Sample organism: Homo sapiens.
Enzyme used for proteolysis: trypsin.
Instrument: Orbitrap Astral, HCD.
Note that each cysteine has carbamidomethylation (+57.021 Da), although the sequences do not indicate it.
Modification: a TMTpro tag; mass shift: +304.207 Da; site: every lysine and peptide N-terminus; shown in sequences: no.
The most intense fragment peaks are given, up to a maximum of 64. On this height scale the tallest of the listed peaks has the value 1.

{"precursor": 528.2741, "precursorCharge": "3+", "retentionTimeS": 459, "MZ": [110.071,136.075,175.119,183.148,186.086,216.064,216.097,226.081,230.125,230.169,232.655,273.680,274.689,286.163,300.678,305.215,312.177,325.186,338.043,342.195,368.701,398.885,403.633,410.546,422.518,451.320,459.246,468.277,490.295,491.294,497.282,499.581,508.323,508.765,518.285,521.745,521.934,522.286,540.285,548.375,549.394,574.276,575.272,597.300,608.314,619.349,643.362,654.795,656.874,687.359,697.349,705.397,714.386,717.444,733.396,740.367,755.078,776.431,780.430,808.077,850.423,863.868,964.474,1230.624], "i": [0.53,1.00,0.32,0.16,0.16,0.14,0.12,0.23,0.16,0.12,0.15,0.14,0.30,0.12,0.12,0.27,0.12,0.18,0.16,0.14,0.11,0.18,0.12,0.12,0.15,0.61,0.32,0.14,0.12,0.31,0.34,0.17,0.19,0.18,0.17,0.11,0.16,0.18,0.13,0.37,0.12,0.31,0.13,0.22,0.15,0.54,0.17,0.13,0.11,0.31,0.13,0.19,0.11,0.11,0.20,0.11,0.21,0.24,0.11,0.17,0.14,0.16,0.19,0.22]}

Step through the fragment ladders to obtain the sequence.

Charge 3+ and m/z 528.2741 put the neutral mass of the precursor at 1581.800 Da.

Reading the y ions from the C-terminus, with water plus a proton (19.018) as the start:
y1 175.119: +156.101 = R
y2 312.177: +137.058 = H
y3 459.246: +147.069 = F
y4 574.276: +115.030 = D
y5 687.359: +113.083 = L/I
y6 850.423: +163.064 = Y
y7 964.474: +114.051 = N
Last y ion to whole peptide (MH+): 618.33 = a gap (could be Q + W, after taking off the terminal +304.21, in either order)

b series, N-terminal end first, starting from the mass of a proton (1.007):
b1 491.294: +490.287 = W with the terminal +304.21
b2 619.349: +128.055 = Q
b3 733.396: +114.047 = N

The matching sequence is WQNYLDFHR, which has a calculated mass of 1581.801 Da. Note that the steps do not separate L from I.

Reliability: high
Fragment matches: 110.071 H immonium | 136.075 Y immonium | 175.119 y(1) | 230.125 y(3)²⁺ | 305.215 whole tag | 312.177 y(2) | 459.246 y(3) | 491.294 b(1) | 574.276 y(4) | 619.349 b(2) | 687.359 y(5) | 705.397 a(3) | 733.396 b(3) | 850.423 y(6) | 964.474 y(7)